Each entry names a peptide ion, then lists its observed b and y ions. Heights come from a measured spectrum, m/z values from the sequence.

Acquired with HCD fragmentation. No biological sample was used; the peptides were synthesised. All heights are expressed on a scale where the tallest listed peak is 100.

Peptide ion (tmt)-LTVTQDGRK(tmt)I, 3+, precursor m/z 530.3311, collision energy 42
132.102	4	y1
343.254	22	b1
351.745	100	y4 2+
409.258	3	y5 2+
444.302	34	b2
489.360	23	y2
523.811	4	y7 2+
543.370	24	b3
550.817	4	b8 2+
573.346	4	y8 2+
623.869	17	y9 2+
644.418	10	b4
702.482	4	y4
772.477	3	b5
817.509	2	y5
887.504	18	b6
944.525	1	b7
945.568	3	y6
1046.616	4	y7
1145.684	1	y8
1246.732	1	y9

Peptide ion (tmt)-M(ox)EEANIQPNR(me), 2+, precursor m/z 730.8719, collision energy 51
189.135	100	y1
303.178	3	y2
377.206	6	b1
400.230	35	y3
478.251	1	y8 2+
506.248	6	b2
528.289	9	y4
635.291	7	b3
641.373	5	y5
706.328	4	b4
755.416	7	y6
820.371	6	b5
826.453	9	y7
955.496	5	y8
1084.538	5	y9

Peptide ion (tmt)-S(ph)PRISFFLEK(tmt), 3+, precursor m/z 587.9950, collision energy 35
309.705	1	y3 2+
325.665	42	b3 2+
376.276	64	y1
382.207	9	b4 2+
397.169	46	b1
425.723	7	b5 2+
499.257	5	b6 2+
505.318	27	y2
572.791	12	b7 2+
618.402	22	y3
629.333	6	b8 2+
683.408	100	y9 2+
693.855	4	b9 2+
765.471	10	y4
912.539	3	y5
999.571	8	y6
1112.655	7	y7

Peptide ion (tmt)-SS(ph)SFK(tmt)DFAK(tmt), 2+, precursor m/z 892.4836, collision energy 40
317.202	37	b1
376.276	65	y1
447.313	37	y2
533.837	5	y5 2+
594.381	100	y3
607.371	10	y6 2+
650.887	14	y7 2+
709.408	29	y4
1066.666	8	y5
1213.734	6	y6
1300.767	10	y7

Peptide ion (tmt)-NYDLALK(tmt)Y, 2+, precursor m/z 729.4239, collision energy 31
344.213	35	b1
507.276	14	b2
539.339	37	y2
622.303	100	b3
638.887	66	b7 2+
652.423	30	y3
723.460	34	y4
735.387	30	b4
806.425	36	b5
836.544	79	y5
919.509	35	b6
951.571	31	y6
1114.635	26	y7

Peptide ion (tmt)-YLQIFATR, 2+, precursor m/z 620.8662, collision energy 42
175.119	100	y1
276.167	12	y2
347.204	12	y3
393.234	62	b1
494.272	12	y4
506.318	41	b2
607.356	11	y5
634.376	92	b3
735.415	10	y6
747.460	38	b4
848.499	16	y7
894.529	11	b5
965.566	4	b6

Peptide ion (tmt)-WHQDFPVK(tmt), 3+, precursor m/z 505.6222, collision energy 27
277.158	2	b2 2+
286.702	35	y3 2+
341.187	13	b3 2+
360.236	6	y4 2+
376.276	15	y1
398.701	100	b4 2+
416.250	2	b1
472.235	33	b5 2+
475.344	16	y2
481.779	1	y6 2+
520.761	7	b6 2+
553.308	14	b2
570.295	1	b7 2+
572.397	67	y3
681.367	1	b3
719.465	11	y4
796.394	10	b4
834.492	5	y5
943.462	8	b5

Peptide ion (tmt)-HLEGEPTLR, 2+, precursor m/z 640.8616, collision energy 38
175.119	72	y1
288.203	7	y2
333.692	3	b4 2+
367.229	70	b1
398.214	13	b5 2+
446.740	12	b6 2+
480.313	27	b2
486.303	100	y4
497.264	7	b7 2+
609.356	33	b3
615.346	2	y5
666.377	13	b4
672.367	39	y6
795.420	68	b5
801.410	30	y7
892.473	2	b6
914.494	47	y8
993.520	9	b7